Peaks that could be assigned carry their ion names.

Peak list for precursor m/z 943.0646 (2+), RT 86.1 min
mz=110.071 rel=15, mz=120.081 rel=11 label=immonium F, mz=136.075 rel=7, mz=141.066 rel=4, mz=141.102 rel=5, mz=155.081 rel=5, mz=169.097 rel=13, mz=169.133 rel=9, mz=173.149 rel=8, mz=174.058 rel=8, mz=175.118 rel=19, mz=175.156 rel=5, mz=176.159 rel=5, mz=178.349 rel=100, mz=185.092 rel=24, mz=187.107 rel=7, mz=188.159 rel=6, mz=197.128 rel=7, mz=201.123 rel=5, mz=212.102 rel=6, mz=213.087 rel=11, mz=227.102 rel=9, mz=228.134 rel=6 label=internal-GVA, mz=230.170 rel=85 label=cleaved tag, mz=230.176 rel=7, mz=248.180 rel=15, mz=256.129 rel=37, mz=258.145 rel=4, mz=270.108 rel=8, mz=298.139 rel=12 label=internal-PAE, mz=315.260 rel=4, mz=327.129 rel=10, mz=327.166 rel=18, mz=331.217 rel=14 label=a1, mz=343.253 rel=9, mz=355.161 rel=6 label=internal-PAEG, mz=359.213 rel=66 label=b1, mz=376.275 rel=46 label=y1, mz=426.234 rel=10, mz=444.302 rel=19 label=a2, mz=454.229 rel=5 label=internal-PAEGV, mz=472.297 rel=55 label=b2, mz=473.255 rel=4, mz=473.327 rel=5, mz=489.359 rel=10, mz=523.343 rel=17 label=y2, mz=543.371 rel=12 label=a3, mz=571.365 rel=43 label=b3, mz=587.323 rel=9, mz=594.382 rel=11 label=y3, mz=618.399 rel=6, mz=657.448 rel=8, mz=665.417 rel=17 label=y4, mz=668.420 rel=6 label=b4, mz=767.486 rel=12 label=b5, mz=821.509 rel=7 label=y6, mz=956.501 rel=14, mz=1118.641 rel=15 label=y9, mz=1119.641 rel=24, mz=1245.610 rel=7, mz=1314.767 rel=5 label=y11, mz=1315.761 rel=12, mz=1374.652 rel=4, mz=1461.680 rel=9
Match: (tmt)-EIVPVPAEGVAAFK(tmt)
Confidence in the match: confident, 99%
Competing matches: none in contention
Molecular formula: C83[13C]8H147N17[15N]2O23; Precursor mass error: +1.1 ppm; Cleavages seen: 10 of 13; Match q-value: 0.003; Species: Mus musculus; Stretches of unproven order: P6-E8, G9-V10

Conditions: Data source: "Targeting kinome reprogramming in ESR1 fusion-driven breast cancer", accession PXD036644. The study's record names Homo sapiens and Mus musculus. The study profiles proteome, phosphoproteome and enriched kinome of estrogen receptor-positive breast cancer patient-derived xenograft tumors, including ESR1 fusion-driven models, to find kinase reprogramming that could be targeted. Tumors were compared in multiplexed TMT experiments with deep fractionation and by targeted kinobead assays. The sample: material: patient-derived xenograft tumor; clinical group: ER-positive breast cancer; fraction: 05. Protein digestion was performed with trypsin. Setup: LTQ Orbitrap, HCD.